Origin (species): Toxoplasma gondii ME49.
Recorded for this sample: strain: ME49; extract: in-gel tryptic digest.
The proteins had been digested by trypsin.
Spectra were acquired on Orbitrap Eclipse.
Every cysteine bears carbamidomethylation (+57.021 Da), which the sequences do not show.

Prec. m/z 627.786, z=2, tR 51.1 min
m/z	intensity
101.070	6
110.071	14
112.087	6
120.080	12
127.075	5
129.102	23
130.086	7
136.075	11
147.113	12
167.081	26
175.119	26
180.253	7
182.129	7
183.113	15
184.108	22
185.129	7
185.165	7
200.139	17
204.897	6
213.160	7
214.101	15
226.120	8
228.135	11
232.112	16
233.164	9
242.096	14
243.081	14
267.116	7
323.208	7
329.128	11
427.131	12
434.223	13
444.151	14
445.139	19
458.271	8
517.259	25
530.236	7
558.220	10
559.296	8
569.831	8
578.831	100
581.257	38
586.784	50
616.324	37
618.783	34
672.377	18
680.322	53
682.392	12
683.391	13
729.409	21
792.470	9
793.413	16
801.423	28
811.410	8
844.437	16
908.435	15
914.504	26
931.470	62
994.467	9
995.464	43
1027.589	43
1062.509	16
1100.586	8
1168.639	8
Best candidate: QMSDIVM[Oxidation]QMR
Confidence: 85%
Runners-up: QMSDIVMQM[Oxidation]R (15%)
Modifications: oxidation on M7
Fragment assignments (first sequence):
101.070	6	a(1)
110.071	14	n/a
112.087	6	imm R-NH3
120.080	12	n/a
127.075	5	n/a
129.102	23	n/a
130.086	7	n/a
136.075	11	n/a
147.113	12	n/a
167.081	26	n/a
175.119	26	y(1)
180.253	7	n/a
182.129	7	n/a
183.113	15	n/a
184.108	22	n/a
185.129	7	n/a
185.165	7	n/a
200.139	17	n/a
204.897	6	n/a
213.160	7	n/a
214.101	15	n/a
226.120	8	n/a
228.135	11	n/a
232.112	16	a(2)
233.164	9	n/a
242.096	14	b(2)-H2O
243.081	14	b(2)-NH3
267.116	7	n/a
323.208	7	n/a
329.128	11	b(3)-H2O
427.131	12	n/a
434.223	13	y(3)
444.151	14	b(4)-H2O
445.139	19	b(4)-NH3
458.271	8	n/a
517.259	25	y(4)-CH4SO
530.236	7	n/a
558.220	10	b(5)-NH3
559.296	8	n/a
569.831	8	n/a
578.831	100	n/a
581.257	38	y(4)
586.784	50	n/a
616.324	37	y(5)-CH4SO
618.783	34	precursor-H2O++
672.377	18	n/a
680.322	53	y(5)
682.392	12	n/a
683.391	13	n/a
729.409	21	y(6)-CH4SO
792.470	9	n/a
793.413	16	y(6)
801.423	28	n/a
811.410	8	n/a
844.437	16	y(7)-CH4SO
908.435	15	y(7)
914.504	26	n/a
931.470	62	y(8)-CH4SO
994.467	9	n/a
995.464	43	y(8)
1027.589	43	n/a
1062.509	16	y(9)-CH4SO
1100.586	8	n/a
1168.639	8	n/a